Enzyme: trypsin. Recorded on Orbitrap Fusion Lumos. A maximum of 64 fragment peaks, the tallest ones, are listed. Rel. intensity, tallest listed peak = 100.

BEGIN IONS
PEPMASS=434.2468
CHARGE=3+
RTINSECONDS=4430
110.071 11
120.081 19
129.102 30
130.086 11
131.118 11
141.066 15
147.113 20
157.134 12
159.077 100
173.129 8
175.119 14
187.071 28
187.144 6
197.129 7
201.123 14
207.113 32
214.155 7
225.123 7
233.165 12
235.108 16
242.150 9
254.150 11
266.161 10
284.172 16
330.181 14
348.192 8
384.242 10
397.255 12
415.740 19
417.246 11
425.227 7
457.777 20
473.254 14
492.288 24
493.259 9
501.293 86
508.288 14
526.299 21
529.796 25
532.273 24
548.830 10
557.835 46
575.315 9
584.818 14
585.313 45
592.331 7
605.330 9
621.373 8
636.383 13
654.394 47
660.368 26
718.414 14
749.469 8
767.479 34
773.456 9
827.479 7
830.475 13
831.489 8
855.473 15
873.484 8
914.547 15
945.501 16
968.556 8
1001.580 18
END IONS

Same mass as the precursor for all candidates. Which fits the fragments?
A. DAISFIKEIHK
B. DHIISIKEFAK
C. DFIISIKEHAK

DAISFIKEIHK, listed as A. Matched ions (b and y): 13 for A, 1 for B and 1 for C.

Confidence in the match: 99%
Annotation: 110.071: imm H | 120.081: imm F | 129.102: y1-H2O+ | 130.086: y1-NH3+ | 147.113: y1+ | 159.077: a2+ | 173.129: internal IS-CO | 187.071: b2+ | 201.123: internal IS | 207.113: internal SF-CO | 235.108: internal SF | 266.161: y2-H2O+ | 284.172: y2+ | 330.181: internal ISF-H2O | 348.192: internal ISF | 384.242: y6++ | 397.255: y3+ | 457.777: y7++ | 492.288: y8-H2O++ | 501.293: y8++ | 508.288: y4-H2O+ | 526.299: y4+ | 548.830: y9-H2O++ | 557.835: y9++ | 636.383: y5-H2O+ | 654.394: y5+ | 749.469: y6-H2O+ | 767.479: y6+ | 914.547: y7+ | 1001.580: y8+
Probably mixed in: LQLDGLKDIER/3 at m/z 433.91, with 175.119: y1+ | 242.150: b2+ | 417.246: y3+ | 532.273: y4+ | 660.368: y5+ | 773.456: y6+ | 830.475: y7+ | 945.501: y8+